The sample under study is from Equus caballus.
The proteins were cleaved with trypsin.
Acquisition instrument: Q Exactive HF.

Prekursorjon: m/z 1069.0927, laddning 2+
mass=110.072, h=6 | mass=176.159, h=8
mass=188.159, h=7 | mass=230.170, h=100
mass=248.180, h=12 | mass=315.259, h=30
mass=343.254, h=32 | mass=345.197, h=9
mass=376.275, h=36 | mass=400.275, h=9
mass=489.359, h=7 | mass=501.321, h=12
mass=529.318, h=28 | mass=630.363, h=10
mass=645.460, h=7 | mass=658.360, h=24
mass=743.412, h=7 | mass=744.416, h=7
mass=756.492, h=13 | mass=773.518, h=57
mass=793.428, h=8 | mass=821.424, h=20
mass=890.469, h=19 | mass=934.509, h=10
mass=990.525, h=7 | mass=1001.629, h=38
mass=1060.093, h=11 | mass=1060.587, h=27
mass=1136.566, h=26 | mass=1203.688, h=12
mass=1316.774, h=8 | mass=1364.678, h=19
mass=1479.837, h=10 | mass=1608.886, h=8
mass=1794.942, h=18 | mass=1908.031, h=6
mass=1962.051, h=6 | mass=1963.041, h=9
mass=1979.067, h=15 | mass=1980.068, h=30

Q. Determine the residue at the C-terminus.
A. That is lysine (K).

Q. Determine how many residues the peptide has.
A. It contains 14 residues.

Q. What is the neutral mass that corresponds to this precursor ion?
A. 2136.171 Da, found by subtracting 1.00728 from the m/z and multiplying the difference by 2.

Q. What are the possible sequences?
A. [TMT6plex]-IGEEYISDLDQLRK[TMT6plex]
Probability: 98%

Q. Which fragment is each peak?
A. 230.170 [cleaved tag], 773.518 [y4], 1001.629 [y6], 376.275 [y1], 343.254 [b1], 315.259 [a1], 529.318 [b3], 1060.587 [precursor-NH3 2+], 1136.566 [b8], 658.360 [b4], 821.424 [b5], 1364.678 [b10], 1794.942 [y13], 756.492 [y4-NH3], 501.321 [a3], 1203.688 [y8], 1060.093 [precursor-H2O 2+], 934.509 [b6], 1479.837 [y10], 630.363 [a4], 400.275 [b2], 1316.774 [y9], 793.428 [a5], 1608.886 [y11], 645.460 [y3]

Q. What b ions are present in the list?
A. b1, b2, b3, b4, b5, b6, b8 and b10.